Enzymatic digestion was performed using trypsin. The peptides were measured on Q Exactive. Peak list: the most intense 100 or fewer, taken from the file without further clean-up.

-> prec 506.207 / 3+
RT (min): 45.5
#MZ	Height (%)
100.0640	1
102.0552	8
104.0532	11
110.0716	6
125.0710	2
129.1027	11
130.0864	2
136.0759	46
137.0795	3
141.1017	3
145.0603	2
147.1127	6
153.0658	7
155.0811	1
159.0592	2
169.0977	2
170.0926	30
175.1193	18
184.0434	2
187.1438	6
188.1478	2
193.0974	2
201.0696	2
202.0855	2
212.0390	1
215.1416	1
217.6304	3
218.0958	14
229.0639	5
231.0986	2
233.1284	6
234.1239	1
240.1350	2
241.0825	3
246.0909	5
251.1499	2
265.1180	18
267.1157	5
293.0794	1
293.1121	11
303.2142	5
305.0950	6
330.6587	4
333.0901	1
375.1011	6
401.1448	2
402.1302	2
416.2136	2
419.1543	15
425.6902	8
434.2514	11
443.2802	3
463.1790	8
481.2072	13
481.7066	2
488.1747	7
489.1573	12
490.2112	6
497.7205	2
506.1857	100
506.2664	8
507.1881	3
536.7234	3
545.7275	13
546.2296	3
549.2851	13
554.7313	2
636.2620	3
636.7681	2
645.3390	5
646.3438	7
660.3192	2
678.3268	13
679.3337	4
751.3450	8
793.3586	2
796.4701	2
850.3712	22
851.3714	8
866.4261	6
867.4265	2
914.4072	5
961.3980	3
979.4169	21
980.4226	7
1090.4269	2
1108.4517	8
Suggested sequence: NMYEEGDEDMKR
Certainty: 0.99
Alternatives: none
PTMs: none
Theoretical neutral mass: 1515.5970 Da
Share of listed intensity explained: 49%
Cleavages seen: 10 of 11
Precursor neutral mass: 1515.599 Da
Labelled peaks:
175.1193: y1+
303.2142: y2+
434.2514: y3+
217.6304: y3++
549.2851: y4+
678.3268: y5+
793.3586: y6+
850.3712: y7+
425.6902: y7++
979.4169: y8+
490.2112: y8++
1108.4517: y9+
554.7313: y9++
636.2620: y10++
246.0909: b2+
660.3192: y5-H2O+
330.6587: y5-H2O++
961.3980: y8-H2O+
481.2072: y8-H2O++
545.7275: y9-H2O++
229.0639: b2-NH3+
218.0958: a2+
265.1180: int YE-CO
293.1121: int YE
102.0552: immonium E
104.0532: immonium M
136.0759: immonium Y
137.0795: immonium Y 13C
481.7066: y8-H2O++ 13C
546.2296: y9-H2O++ 13C
636.7681: y10++ 13C
679.3337: y5+ 13C
851.3714: y7+ 13C
980.4226: y8+ 13C